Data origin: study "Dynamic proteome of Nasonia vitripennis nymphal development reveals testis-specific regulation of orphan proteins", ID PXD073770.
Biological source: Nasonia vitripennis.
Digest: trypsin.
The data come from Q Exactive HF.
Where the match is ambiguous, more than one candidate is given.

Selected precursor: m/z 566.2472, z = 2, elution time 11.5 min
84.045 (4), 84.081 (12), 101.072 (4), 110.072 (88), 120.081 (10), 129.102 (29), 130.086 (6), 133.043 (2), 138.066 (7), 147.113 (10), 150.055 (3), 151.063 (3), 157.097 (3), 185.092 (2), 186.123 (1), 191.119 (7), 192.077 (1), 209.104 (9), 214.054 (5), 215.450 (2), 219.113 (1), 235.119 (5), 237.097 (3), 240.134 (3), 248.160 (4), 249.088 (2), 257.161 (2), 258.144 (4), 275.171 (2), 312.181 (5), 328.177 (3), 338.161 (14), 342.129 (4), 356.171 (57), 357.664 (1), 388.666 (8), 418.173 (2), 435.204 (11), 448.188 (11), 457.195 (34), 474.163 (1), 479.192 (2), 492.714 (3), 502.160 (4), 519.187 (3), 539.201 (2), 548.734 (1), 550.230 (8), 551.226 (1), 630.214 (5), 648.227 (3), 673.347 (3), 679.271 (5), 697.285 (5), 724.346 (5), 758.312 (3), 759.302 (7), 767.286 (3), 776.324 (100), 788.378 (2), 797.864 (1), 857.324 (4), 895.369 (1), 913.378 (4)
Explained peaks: {"84.045": "immonium E-H2O", "84.081": "immonium K-NH3", "101.072": "immonium Q", "110.072": "immonium H", "120.081": "immonium F", "129.102": "y1-H2O", "130.086": "y1-NH3", "133.043": "immonium C(cam)", "147.113": "y1", "191.119": "a2", "209.104": "internal AH", "219.113": "b2", "235.119": "internal HP", "257.161": "y2-H2O", "258.144": "y2-NH3", "275.171": "y2", "328.177": "a3", "338.161": "b3-H2O", "342.129": "internal PED", "356.171": "b3", "388.666": "y6(2+)", "418.173": "y3-NH3", "435.204": "y3", "448.188": "y7-H2O(2+)", "457.195": "y7(2+)", "492.714": "y8(2+)", "502.160": "internal PEDC(cam)", "550.230": "y4", "630.214": "internal PEDC(cam)Q", "679.271": "y5", "758.312": "y6-H2O", "759.302": "y6-NH3", "776.324": "y6", "857.324": "b7", "895.369": "y7-H2O", "913.378": "y7"}
Top hit: FAHPEDC(cam)QK
ID confidence: 99%
Modifications: carbamidomethylation on C7
Molecular formula: C48H70N14O16S
Theoretical neutral mass: 1130.4815 Da
Precursor error: -1.5 ppm
Share of listed intensity explained: 86%
Backbone bonds with an ion: 8 of 8
Source protein: Chitin-binding type-2 domain-containing protein (A0A7M6W8F9)
Organism: Nasonia vitripennis
Observed mass: 1130.480 Da
Order not fixed by the main ion series: none